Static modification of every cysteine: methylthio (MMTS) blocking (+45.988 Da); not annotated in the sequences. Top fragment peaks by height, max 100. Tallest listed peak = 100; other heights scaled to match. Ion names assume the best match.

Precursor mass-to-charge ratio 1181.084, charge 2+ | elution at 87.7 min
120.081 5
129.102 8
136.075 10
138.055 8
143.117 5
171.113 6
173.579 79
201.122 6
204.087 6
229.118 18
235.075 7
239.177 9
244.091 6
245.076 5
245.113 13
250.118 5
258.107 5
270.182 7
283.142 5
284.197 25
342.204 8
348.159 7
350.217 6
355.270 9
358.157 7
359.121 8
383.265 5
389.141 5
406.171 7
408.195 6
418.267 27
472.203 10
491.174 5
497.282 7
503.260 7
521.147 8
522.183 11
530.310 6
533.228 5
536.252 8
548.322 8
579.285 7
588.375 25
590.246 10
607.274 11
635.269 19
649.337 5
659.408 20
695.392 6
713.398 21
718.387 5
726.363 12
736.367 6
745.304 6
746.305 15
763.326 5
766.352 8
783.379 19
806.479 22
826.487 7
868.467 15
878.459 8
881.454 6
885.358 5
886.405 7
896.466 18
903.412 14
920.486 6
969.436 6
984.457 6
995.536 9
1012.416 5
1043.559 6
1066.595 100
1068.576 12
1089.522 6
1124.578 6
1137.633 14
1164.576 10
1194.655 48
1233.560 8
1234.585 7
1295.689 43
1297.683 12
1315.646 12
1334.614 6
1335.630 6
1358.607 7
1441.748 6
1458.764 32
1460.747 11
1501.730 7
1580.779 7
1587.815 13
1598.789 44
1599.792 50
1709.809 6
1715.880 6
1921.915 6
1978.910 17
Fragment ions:
ion	m/z
y4+	418.267
y6+ +GI	588.375
y7+ +A	659.408
y8+ +F	806.479
y10+ +PY	1066.595
y11+ +A	1137.633
y12+ +G	1194.655
y13+ +T	1295.689
y14+ +Y	1458.764
y15+ +E	1587.815
y16+ +Q	1715.880
y18+ +GC	1921.915
y19+ +G	1978.910
b2+ +IG	171.113
b3+ +I	284.197
b4+ +V	383.265
b9+	903.412
y1-H2O+	129.102
y14-NH3+	1441.748
a2+	143.117
a4+	355.270
int. GIV	270.182
int. PYF	408.195
int. PYFAG	536.252
int. PYFAGI	649.337
imm(F)	120.081
imm(Y)	136.075
Proposed sequence: IGIVGGCQEYTGAPYFAGISALK
P(correct): 0.99
Modifications: only the fixed ones
Formula: C107H165N25O31S2
Theoretical neutral mass: 2360.1545 Da
Protein match: ATP-dependent (S)-NAD(P)H-hydrate dehydratase (Naxd, Q9CZ42)
Position in protein: 72-94
Protein's organism: Mus musculus
Observed mass: 2360.153 Da

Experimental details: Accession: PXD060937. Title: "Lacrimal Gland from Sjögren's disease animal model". The sample is from Mus musculus. Recorded for this sample: material: lacrimal gland; strain: BALB/c; health: healthy control; time: 38 weeks of age; extract: urea lysate, S-Trap tryptic digest. enzyme=trypsin. Acquired on Orbitrap Fusion ETD with HCD.